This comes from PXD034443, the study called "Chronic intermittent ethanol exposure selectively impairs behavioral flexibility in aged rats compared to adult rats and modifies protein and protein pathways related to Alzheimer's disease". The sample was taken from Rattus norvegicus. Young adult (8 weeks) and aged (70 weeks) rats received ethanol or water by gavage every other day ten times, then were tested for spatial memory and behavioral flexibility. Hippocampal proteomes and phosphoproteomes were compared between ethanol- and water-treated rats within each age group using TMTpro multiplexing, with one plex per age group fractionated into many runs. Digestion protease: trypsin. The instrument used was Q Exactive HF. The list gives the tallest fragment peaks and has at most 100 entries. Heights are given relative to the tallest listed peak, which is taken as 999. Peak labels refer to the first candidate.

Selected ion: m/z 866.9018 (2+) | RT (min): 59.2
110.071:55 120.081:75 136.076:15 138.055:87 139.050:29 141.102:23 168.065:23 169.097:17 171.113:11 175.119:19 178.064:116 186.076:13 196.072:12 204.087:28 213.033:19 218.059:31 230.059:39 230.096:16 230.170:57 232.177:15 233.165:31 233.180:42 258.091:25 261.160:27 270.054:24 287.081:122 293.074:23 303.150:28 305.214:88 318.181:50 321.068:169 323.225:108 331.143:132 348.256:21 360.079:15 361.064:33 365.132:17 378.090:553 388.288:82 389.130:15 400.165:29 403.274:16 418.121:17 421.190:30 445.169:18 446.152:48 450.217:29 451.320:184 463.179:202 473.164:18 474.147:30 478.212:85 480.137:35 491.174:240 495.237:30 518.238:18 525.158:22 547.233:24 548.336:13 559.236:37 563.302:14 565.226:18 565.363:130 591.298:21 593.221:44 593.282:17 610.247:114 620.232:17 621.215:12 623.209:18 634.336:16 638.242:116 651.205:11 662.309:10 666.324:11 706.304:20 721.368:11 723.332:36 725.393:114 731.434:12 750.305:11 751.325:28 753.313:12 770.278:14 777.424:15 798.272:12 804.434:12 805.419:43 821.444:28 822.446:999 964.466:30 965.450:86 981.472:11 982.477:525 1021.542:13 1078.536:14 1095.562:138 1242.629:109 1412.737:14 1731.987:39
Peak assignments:
451.320,y1
565.363,y2
725.393,y3
822.446,y4
982.477,y5
1095.562,y6
1242.629,y7
1412.737,y9
321.068,b2
378.090,b3
491.174,b4
638.242,b5
751.325,b6
548.336,y2-17
804.434,y4-18
805.419,y4-17
965.450,y5-17
1078.536,y6-17
360.079,b3-18
473.164,b4-18
620.232,b5-18
293.074,a2
463.179,a4
610.247,a5
723.332,a6
171.113,internal-GL
218.059,internal-C[+57.0215]G
230.096,internal-C[+57.0215]P-28
233.165,internal-LF-28
258.091,internal-C[+57.0215]P
261.160,internal-LF
318.181,internal-GLF
331.143,internal-C[+57.0215]GL
418.121,internal-C[+57.0215]PC[+57.0215]
421.190,internal-FIC[+57.0215]
478.212,internal-C[+57.0215]GLF
120.081,immonium F
305.214,intact tag
Best hit: C[+57.0215]C[+57.0215]GLFIC[+57.0215]PC[+57.0215]NK[+304.2071]
Chance of being right: 99%
Runners-up: none close
PTMs: carbamidomethylation on C1, carbamidomethylation on C2, carbamidomethylation on C7, carbamidomethylation on C9 and a TMTpro tag on K11
Molecular formula: C66[13C]7H118N18[15N]2O20S4
Neutral mass: 1731.789 Da